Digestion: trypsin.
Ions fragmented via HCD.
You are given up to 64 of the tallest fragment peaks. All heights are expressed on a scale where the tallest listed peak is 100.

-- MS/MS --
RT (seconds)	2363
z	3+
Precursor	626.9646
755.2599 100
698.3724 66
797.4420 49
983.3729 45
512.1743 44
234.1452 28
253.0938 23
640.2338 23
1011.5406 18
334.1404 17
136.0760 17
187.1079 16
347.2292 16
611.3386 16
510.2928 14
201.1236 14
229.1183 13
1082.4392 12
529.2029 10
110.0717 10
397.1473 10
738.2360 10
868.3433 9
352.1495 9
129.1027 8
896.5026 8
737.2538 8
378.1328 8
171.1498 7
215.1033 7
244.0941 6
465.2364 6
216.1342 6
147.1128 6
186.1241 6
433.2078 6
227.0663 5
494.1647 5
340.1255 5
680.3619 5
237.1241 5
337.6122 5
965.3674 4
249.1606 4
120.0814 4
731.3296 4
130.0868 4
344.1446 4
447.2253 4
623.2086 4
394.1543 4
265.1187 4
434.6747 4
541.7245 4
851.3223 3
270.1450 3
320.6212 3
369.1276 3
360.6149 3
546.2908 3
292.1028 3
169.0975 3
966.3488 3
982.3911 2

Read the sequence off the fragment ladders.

At charge 3+, a precursor m/z of 626.9646 gives a neutral mass of 1877.872 Da.

For the y series, read from the C-terminus and start from water plus a proton (19.018):
y1 147.1128: +128.0950 = K
y2 234.1452: +87.0324 = S
y3 347.2292: +113.0840 = L/I
y4 510.2928: +163.0636 = Y
y5 611.3386: +101.0458 = T
y6 698.3724: +87.0338 = S
y7 797.4420: +99.0696 = V
y8 896.5026: +99.0606 = V
y9 1011.5406: +115.0380 = a gap consistent with D
Mass difference, last y ion to MH+: 867.34 = an open gap

b ladder, starting at 1.007 for a proton, read from the N-terminus:
b2 253.0938: +252.0865 = a gap that fits D + H (order open)
b3 340.1255: +87.0317 = S
b4 397.1473: +57.0218 = G
b5 512.1743: +115.0270 = D
b6 640.2338: +128.0595 = Q
b7 755.2599: +115.0261 = D
b8 868.3433: +113.0834 = L/I
b9 983.3729: +115.0296 = a gap consistent with D
b10 1082.4392: +99.0663 = V

These steps get as far as <gap 252.0865>SGDQDL<gap 115.0296>VVSTYLSK, leaving the gaps open. Each L may be isoleucine.

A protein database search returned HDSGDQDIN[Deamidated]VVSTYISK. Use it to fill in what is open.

HD weighs 252.086, for the gap of 252.0865.
N[Deamidated] weighs 115.027, for the gap of 115.0296.
Its calculated mass is 1877.864 Da, and the precursor gives 1877.872.

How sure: secure
Identified fragments:
- 147.1128: y1 +K
- 234.1452: y2 +S
- 347.2292: y3 +I
- 510.2928: y4 +Y
- 611.3386: y5 +T
- 698.3724: y6 +S
- 797.4420: y7 +V
- 896.5026: y8 +V
- 1011.5406: y9 +N[Deamidated]
- 253.0938: b2 +HD
- 340.1255: b3 +S
- 397.1473: b4 +G
- 512.1743: b5 +D
- 640.2338: b6 +Q
- 320.6212: b6^2
- 755.2599: b7 +D
- 378.1328: b7^2
- 868.3433: b8 +I
- 434.6747: b8^2
- 983.3729: b9 +N[Deamidated]
- 1082.4392: b10 +V
- 541.7245: b10^2
- 129.1027: y1-18
- 130.0868: y1-17
- 216.1342: y2-18
- 680.3619: y6-18
- 494.1647: b5-18
- 623.2086: b6-17
- 737.2538: b7-18
- 738.2360: b7-17
- 369.1276: b7-18^2
- 851.3223: b8-17
- 965.3674: b9-18
- 966.3488: b9-17
- 169.0975: internal VS-18
- 187.1079: internal VS
- 201.1236: internal IS
- 215.1033: internal N[Deamidated]V
- 229.1183: internal DI
- 237.1241: internal TY-28
- 244.0941: internal DQ
- 265.1187: internal TY
- 334.1404: internal STY-18
- 344.1446: internal DIN[Deamidated]
- 352.1495: internal STY
- 465.2364: internal STYI
- 110.0717: immonium H
- 136.0760: immonium Y